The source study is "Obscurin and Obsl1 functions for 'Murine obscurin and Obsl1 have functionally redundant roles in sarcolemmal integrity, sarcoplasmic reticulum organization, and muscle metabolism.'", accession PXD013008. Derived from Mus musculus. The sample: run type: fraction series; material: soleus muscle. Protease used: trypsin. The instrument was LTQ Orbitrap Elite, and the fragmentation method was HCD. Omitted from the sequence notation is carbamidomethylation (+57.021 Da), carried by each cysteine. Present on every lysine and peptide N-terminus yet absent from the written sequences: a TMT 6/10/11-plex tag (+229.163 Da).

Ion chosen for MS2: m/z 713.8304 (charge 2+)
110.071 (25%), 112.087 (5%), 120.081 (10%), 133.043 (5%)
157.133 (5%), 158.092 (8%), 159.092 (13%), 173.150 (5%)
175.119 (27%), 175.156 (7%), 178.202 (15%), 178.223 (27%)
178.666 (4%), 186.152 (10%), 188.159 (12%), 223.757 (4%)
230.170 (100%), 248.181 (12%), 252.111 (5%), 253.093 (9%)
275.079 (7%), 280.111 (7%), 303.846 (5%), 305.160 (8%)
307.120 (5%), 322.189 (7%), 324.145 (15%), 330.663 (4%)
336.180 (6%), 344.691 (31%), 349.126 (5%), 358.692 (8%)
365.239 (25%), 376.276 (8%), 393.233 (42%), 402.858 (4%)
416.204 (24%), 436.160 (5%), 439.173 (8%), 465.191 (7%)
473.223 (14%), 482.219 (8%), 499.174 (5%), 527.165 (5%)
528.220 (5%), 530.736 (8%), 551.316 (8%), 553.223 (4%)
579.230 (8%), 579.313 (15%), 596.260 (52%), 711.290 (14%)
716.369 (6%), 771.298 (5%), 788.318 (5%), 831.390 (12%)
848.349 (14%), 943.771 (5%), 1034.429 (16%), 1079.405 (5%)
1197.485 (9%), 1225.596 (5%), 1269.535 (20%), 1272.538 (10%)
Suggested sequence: YWHDNCFR - 0.99
Formula: C62[13C]4H88N17[15N]O16S; Matched intensity: 63%; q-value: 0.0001; Stretches of unproven order: none
Ion assignments:
mz,ion
110.07,Imm-H
112.09,Imm-R-NH3
120.08,Imm-F
133.04,Imm-C(cam)
158.09,y1-NH3
159.09,Imm-W
175.12,y1
230.17,intact tag
253.09,internal-HD
275.08,internal-NC
305.16,y2-NH3
322.19,y2
324.15,internal-WH
365.24,a1
393.23,b1
416.20,b4++
439.17,internal-WHD
465.19,y3-NH3
473.22,b5++
482.22,y3
527.17,internal-HDNC
551.32,a2
579.23,y4-NH3
579.31,b2
596.26,y4
711.29,y5
716.37,b3
848.35,y6
1034.43,y7